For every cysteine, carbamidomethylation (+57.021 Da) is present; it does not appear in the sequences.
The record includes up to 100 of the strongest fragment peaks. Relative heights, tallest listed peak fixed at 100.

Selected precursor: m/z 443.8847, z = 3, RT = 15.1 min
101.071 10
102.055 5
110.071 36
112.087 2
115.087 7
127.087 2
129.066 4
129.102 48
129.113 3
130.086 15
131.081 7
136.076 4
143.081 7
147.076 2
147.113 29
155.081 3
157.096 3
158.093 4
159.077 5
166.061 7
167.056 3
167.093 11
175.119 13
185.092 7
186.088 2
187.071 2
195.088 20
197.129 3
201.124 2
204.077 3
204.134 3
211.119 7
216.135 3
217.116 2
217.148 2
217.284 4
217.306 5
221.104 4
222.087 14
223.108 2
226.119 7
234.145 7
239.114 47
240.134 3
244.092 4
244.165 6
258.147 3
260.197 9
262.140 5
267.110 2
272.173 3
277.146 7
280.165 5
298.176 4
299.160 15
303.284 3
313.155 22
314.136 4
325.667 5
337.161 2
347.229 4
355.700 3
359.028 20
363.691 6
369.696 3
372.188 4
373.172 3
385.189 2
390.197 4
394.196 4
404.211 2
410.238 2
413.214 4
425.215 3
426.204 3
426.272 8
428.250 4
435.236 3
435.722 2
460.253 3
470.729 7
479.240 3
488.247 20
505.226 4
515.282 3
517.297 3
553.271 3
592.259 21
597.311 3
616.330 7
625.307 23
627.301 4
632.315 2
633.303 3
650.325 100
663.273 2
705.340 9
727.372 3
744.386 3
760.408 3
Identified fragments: 101.071 imm. Q | 102.055 imm. E | 110.071 imm. H | 112.087 imm. R-NH3 | 129.102 y1-H2O | 129.113 imm. R | 130.086 y1-NH3 | 147.113 y1 | 262.140 y2 | 313.155 b5(2+) | 369.696 b6(2+) | 372.188 y3-H2O | 373.172 y3-NH3 | 390.197 y3 | 404.211 b7-H2O(2+) | 413.214 b7(2+) | 460.253 a4 | 470.729 b8(2+) | 488.247 b4 | 505.226 y4 | 592.259 y5 | 597.311 a5 | 625.307 b5 | 705.340 y6
Proposed peptide: TRTEHLSDQDK (secure, 99%)
Modifications: none
Chemical formula: C53H88N18O22
Theoretical neutral mass: 1328.6321 Da
Precursor mass error: +0.2 ppm
Intensity explained: 36%
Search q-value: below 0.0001
Observed mass: 1328.632 Da
Order not shown by the fragments: T1-E4

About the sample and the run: Sampled organism(s): Homo sapiens. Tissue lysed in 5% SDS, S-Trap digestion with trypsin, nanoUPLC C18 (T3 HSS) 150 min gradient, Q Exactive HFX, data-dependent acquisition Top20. Experimental condition: material: brain tissue; clinical group: idiopathic Parkinson's disease. Digestion enzyme: trypsin. Precursors were fragmented using HCD.